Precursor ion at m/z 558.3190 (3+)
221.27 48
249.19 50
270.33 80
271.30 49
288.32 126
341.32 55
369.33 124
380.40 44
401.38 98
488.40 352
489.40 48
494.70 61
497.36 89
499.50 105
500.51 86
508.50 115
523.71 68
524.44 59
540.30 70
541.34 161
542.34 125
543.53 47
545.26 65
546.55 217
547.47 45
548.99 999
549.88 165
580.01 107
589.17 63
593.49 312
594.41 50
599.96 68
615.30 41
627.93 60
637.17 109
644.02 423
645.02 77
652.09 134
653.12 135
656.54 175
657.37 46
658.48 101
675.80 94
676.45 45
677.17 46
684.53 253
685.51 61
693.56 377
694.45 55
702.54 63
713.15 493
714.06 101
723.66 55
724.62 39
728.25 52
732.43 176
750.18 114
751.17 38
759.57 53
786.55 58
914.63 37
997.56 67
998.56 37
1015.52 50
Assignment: VGIVGAGMTGATVASLLR (0.99)
Elemental formula: C72H129N21O22S | Error: +0.6 ppm | Explained intensity: 61% | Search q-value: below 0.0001 | Measured neutral mass: 1671.935 Da | Order not fixed by the main ion series: V1-I3, G5-A6, G7-T9, G10-A11, V13-A14, L17-R18
Peak assignments: y2 (288.32), y3 (401.38), y4 (488.40), y6 (658.48), y7 (759.57), y7++ (380.40), y14++ (653.12), y15++ (702.54), b3 (270.33), b4 (369.33), b6 (497.36), b9 (786.55), b11 (914.63), b12 (1015.52), b12++ (508.50), b14++ (593.49), b15++ (637.17), b16++ (693.56), y5-H2O (541.34), y12-H2O++ (580.01), y14-H2O++ (644.02), b12-H2O (997.56), b12-H2O++ (499.50), b13-H2O++ (548.99), b15-H2O++ (627.93), b16-H2O++ (684.53), a4 (341.32), b17++ or y16-H2O++ (750.18), y4 13C (489.40), b12-H2O 13C (998.56)

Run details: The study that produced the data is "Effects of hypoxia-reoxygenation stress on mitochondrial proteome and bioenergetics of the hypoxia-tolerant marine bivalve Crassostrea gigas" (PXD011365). Sample: Magallana gigas. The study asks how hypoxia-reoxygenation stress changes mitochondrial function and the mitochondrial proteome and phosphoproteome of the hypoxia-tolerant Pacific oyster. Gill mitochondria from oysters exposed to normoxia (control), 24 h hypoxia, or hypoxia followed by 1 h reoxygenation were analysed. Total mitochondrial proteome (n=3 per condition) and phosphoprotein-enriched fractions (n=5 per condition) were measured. Recorded for this sample: material: gill mitochondria; extract: phosphoprotein-enriched mitochondrial proteins. The peptides result from digestion with trypsin. Fragments were measured at unit resolution, so match them within 0.5 m/z.